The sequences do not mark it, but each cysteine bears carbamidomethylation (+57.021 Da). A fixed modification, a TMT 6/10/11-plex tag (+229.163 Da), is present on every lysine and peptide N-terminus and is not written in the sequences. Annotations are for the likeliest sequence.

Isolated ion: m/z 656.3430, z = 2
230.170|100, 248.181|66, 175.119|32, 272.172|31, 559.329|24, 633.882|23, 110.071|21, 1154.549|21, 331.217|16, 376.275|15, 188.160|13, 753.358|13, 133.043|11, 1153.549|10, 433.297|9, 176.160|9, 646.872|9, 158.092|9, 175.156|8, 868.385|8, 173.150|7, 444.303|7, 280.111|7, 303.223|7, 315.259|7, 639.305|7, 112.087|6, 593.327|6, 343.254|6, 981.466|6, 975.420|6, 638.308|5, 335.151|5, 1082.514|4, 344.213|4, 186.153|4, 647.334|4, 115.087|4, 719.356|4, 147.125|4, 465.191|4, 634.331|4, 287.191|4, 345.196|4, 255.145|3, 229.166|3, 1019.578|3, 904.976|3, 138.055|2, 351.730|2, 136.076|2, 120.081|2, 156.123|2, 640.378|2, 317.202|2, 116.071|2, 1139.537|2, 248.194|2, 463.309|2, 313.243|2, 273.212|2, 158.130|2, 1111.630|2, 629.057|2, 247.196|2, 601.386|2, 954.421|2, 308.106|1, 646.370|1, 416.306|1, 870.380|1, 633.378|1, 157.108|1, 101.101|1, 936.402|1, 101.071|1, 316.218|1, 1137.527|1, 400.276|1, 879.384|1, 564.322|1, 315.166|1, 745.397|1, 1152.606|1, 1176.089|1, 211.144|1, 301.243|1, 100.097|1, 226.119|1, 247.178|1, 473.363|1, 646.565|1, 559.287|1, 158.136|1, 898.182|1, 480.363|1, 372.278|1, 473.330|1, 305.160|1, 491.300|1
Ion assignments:
230.17,cleaved tag
559.33,b3
331.22,b1
376.28,y1
753.36,y4
133.04,immonium C(cam)
433.30,y2
868.39,y5
444.30,b2
303.22,a1
593.33,y3
981.47,y6
647.33,precursor-H2O 2+
719.36,b4
416.31,a2
879.38,b5
Ranked matches:
- TLDCCGK | 99%
Modifications: only the fixed ones
Calculated monoisotopic mass: 1310.6728 Da
Precursor mass error: -1.1 ppm
Intensity explained: 35%
Bonds covered: 6 of 6
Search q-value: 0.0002
Species: Oreochromis niloticus
Residues whose order the peaks leave open: none

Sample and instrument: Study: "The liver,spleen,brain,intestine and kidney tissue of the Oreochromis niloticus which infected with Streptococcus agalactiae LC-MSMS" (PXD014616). Organism(s): Oreochromis niloticus niloticus. Conditions of this sample: fraction: 10. Proteolysis: trypsin. Mass spectrometer Q Exactive, fragmentation HCD.